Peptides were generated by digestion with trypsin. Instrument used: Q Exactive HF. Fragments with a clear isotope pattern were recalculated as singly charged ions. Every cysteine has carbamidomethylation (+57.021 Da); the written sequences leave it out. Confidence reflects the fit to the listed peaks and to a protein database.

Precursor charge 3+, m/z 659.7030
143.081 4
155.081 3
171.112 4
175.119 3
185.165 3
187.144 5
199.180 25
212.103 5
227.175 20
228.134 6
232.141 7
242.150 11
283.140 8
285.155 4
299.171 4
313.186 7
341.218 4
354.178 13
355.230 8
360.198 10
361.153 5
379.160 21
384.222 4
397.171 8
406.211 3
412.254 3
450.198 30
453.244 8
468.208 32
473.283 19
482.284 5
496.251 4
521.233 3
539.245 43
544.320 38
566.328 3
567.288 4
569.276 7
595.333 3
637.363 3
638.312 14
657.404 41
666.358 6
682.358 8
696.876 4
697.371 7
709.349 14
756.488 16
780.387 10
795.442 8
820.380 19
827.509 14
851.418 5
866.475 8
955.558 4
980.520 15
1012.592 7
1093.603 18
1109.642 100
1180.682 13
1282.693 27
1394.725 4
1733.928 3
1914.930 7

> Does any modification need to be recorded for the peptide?
No.

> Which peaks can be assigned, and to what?
175.119 is y1 +R, 232.141 is y2 +G, 360.198 is y3 +Q, 473.283 is y4 +L, 544.320 is y5 +A, 657.404 is y6 +L, 827.509 is y8 +AV, 1012.592 is y11 +GGA, 1109.642 is y12 +P, 1180.682 is y13 +A, 397.171 is b4-NH3, 468.208 is b5-NH3, 539.245 is b6-NH3, 638.312 is b7-NH3, 709.349 is b8-NH3, 780.387 is b9-NH3, 851.418 is b10-NH3, 285.155 is a3, 143.081 is int AA, 155.081 is int PG, 171.112 is int AV, 212.103 is int PGG, 242.150 is int LQ, 283.140 is int APGG, 299.171 is int LQG, 313.186 is int ALQ, 354.178 is int PGGAA, 453.244 is int PGGAAV

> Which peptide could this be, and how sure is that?
QPSTAAVAAAPGGAAVLALQGR
Estimated probability: 99%

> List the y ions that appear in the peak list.
y1, y2, y3, y4, y5, y6, y8, y11, y12 and y13.

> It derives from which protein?
AT-hook motif nuclear-localized protein 19 (AHL19, Q9SR17), residues 151 to 172.

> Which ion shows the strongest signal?
The identity of the m/z 1109.642 peak is y12: the last 12 residues (PGGAAVLALQGR), charge 1+.